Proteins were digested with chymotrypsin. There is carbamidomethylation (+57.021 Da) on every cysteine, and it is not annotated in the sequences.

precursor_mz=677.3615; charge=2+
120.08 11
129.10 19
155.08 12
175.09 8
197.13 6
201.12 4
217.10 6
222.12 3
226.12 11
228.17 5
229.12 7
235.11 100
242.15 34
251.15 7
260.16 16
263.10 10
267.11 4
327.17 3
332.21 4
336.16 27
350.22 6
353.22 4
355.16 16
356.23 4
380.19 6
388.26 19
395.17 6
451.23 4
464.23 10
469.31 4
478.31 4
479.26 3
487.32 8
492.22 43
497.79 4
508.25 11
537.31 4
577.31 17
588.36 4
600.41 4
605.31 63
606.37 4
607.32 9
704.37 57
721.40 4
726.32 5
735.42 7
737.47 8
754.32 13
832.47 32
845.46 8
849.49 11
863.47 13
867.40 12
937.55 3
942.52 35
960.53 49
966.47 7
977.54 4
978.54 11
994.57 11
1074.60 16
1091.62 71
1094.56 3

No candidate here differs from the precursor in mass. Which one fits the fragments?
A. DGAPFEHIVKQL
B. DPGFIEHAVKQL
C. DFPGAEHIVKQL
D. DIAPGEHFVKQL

Selected: C, DFPGAEHIVKQL.

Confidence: high, 99%
Peak identities:
m/z 235.11: a2+
m/z 1091.62: y10+
m/z 605.31: internal PGAEHI
m/z 492.22: internal PGAEH
m/z 242.15: y2-H2O+
m/z 388.26: y3+
m/z 1074.60: y10-NH3+
m/z 260.16: y2+
m/z 355.16: internal PGAE
m/z 754.32: b7+
m/z 867.40: b8+
m/z 226.12: internal PGA
m/z 120.08: imm(F)
m/z 994.57: y9+
m/z 263.10: b2+
m/z 487.32: y4+
m/z 737.47: y6+
m/z 966.47: b9+
m/z 350.22: internal HIV
m/z 380.19: internal EHI
m/z 395.17: internal GAEH
m/z 726.32: a7+
m/z 497.79: y9++
m/z 537.31: y10-H2O++
m/z 478.31: internal HIVK
m/z 977.54: y9-NH3+
m/z 451.23: internal AEHI
m/z 356.23: internal VKQ
m/z 600.41: y5+
m/z 469.31: y4-H2O+
m/z 479.26: internal EHIV
m/z 937.55: y8+
m/z 1094.56: b10+